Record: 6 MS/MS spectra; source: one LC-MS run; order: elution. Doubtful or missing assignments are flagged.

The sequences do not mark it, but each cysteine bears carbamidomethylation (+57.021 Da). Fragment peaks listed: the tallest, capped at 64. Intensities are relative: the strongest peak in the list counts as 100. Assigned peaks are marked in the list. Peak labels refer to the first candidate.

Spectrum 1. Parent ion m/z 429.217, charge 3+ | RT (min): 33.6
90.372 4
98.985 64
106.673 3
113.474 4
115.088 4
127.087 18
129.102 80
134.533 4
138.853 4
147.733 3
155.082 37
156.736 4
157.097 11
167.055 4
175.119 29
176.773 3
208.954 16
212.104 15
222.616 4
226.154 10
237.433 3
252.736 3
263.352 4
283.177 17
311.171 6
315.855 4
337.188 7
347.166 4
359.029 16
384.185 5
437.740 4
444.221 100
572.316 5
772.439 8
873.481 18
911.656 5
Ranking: no confident match

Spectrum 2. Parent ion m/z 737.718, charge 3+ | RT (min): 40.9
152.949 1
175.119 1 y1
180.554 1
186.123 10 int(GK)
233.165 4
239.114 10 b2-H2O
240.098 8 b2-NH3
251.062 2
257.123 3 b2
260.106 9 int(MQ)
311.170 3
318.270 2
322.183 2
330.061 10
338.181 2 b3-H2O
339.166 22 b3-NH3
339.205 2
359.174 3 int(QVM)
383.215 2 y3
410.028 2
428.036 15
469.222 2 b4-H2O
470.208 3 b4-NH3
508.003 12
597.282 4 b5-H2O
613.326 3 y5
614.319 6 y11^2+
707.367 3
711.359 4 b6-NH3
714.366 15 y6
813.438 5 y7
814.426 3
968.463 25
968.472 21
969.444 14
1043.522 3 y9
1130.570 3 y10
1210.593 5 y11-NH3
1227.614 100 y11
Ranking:
- QQVMQIAGKPSTEVTMVHAR, probability 90%
Chemical formula: C93H159N29O29S2; Bond coverage: 9 of 19; Order taken from the database: V3-K9, T12-E13, M16-V17, H18-A19

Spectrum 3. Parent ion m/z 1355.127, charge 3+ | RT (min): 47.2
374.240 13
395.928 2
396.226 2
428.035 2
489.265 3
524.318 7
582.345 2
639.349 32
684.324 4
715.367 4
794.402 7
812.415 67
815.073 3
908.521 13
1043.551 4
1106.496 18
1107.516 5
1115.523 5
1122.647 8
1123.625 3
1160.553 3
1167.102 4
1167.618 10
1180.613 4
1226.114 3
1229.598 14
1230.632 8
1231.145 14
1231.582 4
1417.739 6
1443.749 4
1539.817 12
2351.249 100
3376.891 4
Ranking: no reliable match

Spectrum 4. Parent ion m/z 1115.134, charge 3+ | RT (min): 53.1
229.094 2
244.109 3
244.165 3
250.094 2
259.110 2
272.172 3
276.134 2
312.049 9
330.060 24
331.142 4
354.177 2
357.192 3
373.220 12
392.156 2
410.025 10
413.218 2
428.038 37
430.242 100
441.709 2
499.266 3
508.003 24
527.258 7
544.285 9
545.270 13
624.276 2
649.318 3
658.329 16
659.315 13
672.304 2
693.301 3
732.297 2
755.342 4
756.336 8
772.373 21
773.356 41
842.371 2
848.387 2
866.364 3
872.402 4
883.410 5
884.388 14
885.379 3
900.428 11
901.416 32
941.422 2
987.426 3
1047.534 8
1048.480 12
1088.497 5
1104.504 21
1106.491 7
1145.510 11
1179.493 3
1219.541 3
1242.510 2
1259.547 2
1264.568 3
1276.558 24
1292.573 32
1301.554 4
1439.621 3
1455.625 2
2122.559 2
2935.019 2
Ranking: none found

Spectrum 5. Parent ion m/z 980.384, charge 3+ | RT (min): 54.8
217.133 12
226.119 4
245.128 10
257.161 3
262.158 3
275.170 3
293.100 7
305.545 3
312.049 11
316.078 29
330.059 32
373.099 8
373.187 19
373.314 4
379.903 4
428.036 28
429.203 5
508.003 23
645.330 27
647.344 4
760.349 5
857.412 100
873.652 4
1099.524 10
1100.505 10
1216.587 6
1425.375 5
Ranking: unassigned

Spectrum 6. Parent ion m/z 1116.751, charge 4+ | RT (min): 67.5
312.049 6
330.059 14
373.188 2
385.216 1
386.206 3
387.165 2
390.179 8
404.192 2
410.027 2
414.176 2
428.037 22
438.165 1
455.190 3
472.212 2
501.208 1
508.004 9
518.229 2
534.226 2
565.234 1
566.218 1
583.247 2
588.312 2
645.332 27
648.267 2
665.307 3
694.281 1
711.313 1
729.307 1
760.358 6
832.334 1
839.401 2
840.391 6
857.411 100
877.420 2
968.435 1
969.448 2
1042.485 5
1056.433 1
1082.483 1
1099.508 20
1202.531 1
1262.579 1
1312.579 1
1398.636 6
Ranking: none found

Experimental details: Phosphopeptide enrichment by HAMMOC; proteomics LC-MS/MS processed with MaxQuant. Proteolytic enzyme: trypsin.